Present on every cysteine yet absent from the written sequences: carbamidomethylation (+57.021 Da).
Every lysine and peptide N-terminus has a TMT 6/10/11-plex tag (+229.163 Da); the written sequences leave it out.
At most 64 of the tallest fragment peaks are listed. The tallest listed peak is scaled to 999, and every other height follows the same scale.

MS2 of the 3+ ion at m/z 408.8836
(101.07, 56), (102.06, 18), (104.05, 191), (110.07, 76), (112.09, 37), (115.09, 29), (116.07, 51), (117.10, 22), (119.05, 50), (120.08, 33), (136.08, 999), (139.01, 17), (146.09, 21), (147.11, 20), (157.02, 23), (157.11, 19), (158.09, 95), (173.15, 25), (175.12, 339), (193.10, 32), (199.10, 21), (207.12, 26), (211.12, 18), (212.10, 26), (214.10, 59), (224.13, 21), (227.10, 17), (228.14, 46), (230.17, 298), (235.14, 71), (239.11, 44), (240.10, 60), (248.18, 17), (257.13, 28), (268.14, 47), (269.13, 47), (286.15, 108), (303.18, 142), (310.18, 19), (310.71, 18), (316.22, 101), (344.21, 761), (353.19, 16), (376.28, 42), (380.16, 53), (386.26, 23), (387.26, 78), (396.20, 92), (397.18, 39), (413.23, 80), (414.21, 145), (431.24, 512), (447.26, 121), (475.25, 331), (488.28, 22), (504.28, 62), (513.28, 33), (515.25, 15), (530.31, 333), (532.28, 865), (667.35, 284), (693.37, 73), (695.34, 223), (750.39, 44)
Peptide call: NMGYVQQR (prob. 99%)
Chemical formula: C49[13C]4H86N15[15N]O15S; Explained intensity: 83%; Bond coverage: 7 of 7; Protein: Mitotic checkpoint protein BUB3 (BUB3, O43684); Protein positions: 166-173; Species: Homo sapiens
Interpreted peaks:
(101.07, 56) (imm Q), (102.06, 18) (n/a), (104.05, 191) (imm M), (110.07, 76) (n/a), (112.09, 37) (imm R-NH3), (115.09, 29) (n/a), (116.07, 51) (n/a), (117.10, 22) (n/a), (119.05, 50) (n/a), (120.08, 33) (n/a), (136.08, 999) (imm Y), (139.01, 17) (n/a), (146.09, 21) (n/a), (147.11, 20) (n/a), (157.02, 23) (n/a), (157.11, 19) (y1-H2O), (158.09, 95) (y1-NH3), (173.15, 25) (n/a), (175.12, 339) (y1), (193.10, 32) (n/a), (199.10, 21) (n/a), (207.12, 26) (n/a), (211.12, 18) (n/a), (212.10, 26) (n/a), (214.10, 59) (n/a), (224.13, 21) (n/a), (227.10, 17) (n/a), (228.14, 46) (internal VQ), (230.17, 298) (cleaved tag), (235.14, 71) (n/a), (239.11, 44) (n/a), (240.10, 60) (n/a), (248.18, 17) (n/a), (257.13, 28) (internal QQ), (268.14, 47) (n/a), (269.13, 47) (n/a), (286.15, 108) (y2-NH3), (303.18, 142) (y2), (310.18, 19) (n/a), (310.71, 18) (n/a), (316.22, 101) (a1), (344.21, 761) (b1), (353.19, 16) (n/a), (376.28, 42) (n/a), (380.16, 53) (n/a), (386.26, 23) (n/a), (387.26, 78) (n/a), (396.20, 92) (n/a), (397.18, 39) (n/a), (413.23, 80) (y3-H2O), (414.21, 145) (y3-NH3), (431.24, 512) (y3), (447.26, 121) (a2), (475.25, 331) (b2), (488.28, 22) (n/a), (504.28, 62) (a3), (513.28, 33) (y4-NH3), (515.25, 15) (b3-NH3), (530.31, 333) (y4), (532.28, 865) (b3), (667.35, 284) (a4), (693.37, 73) (y5), (695.34, 223) (b4), (750.39, 44) (y6)

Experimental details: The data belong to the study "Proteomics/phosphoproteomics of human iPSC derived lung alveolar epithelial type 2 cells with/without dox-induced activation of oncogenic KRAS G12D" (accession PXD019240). Organism(s): Homo sapiens. The sample: strain: iPSC line with NKX2-1 GFP and SFTPC tdTomato reporters; material: iPSC-derived alveolar epithelial type 2 cells; genotype: doxycycline-inducible KRAS G12D in AAVS1; extract: whole proteome; tmt mix: doxycycline vs vehicle. Protease for the digest: trypsin. Run on Q Exactive HF-X. These are deconvoluted peaks, so an ion of higher charge, the precursor included, can appear at its 1+ m/z.